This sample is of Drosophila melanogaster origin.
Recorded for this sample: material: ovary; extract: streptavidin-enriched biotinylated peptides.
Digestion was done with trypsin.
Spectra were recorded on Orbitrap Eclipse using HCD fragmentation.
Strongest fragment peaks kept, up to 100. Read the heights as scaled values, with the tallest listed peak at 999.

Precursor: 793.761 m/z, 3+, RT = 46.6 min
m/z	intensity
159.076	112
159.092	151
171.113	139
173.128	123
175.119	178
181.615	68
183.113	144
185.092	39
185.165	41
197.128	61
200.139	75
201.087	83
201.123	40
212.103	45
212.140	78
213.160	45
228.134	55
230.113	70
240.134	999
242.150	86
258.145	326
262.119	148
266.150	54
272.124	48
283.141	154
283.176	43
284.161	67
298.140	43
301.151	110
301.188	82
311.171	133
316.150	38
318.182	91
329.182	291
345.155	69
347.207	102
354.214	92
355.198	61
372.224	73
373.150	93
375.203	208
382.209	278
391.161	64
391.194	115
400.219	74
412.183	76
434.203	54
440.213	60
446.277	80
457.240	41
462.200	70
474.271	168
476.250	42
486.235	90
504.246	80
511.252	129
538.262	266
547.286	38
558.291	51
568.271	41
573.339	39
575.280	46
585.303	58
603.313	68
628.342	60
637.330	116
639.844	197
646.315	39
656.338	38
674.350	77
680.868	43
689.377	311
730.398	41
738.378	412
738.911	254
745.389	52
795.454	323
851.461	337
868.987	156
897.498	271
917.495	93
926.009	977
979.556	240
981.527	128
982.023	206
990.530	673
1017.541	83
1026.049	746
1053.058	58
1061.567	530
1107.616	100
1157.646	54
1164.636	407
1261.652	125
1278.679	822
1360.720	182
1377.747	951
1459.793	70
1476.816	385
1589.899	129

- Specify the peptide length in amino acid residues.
  Peptide length = 23 residues.

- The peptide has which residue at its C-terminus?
  The residue is arginine (R).

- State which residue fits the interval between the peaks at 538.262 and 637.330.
  The gap equals 99.068 and corresponds to valine (V), which has a residue mass of 99.068.

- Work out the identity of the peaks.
  175.119	y1
391.194	y3
538.262	y4
637.330	y5
738.378	y6
851.461	y7
979.556	y8
1107.616	y9
1164.636	y10
1278.679	y11
639.844	y11 2+
1377.747	y12
689.377	y12 2+
1476.816	y13
738.911	y13 2+
1589.899	y14
795.454	y14 2+
868.987	y15 2+
897.498	y16 2+
926.009	y17 2+
990.530	y18 2+
1026.049	y19 2+
1061.567	y20 2+
159.076	b2
258.145	b3
329.182	b4
400.219	b5
1261.652	y11-NH3
1360.720	y12-NH3
680.868	y12-NH3 2+
1459.793	y13-NH3
730.398	y13-NH3 2+
917.495	y17-NH3 2+
981.527	y18-H2O 2+
982.023	y18-NH3 2+
1017.541	y19-NH3 2+
1053.058	y20-NH3 2+
240.134	b3-H2O
311.171	b4-H2O
382.209	b5-H2O
511.252	b6-H2O
568.271	b7-H2O
301.188	a4
372.224	a5
171.113	internal VA
173.128	internal TV-CO
183.113	internal TV-H2O
185.165	internal LV-CO
201.087	internal AE
201.123	internal TV
213.160	internal LV
242.150	internal VAA
262.119	internal GGF
272.124	internal AAE
318.182	internal GFL
375.203	internal GGFL
391.161	internal EGGF

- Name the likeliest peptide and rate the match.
  GTVAAEGGFLVVNGQKITVFSER
Confidence: 99%

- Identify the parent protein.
  Glyceraldehyde-3-phosphate dehydrogenase 2 (Gapdh2, P07487), residues 55 to 77; the same sequence is also encoded elsewhere (other genes: 1).

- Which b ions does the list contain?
  b2, b3, b4 and b5.

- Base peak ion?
  Peak at m/z 240.134, assigned b3-H2O: the first 3 residues (GTV), charge 1+ after loss of water.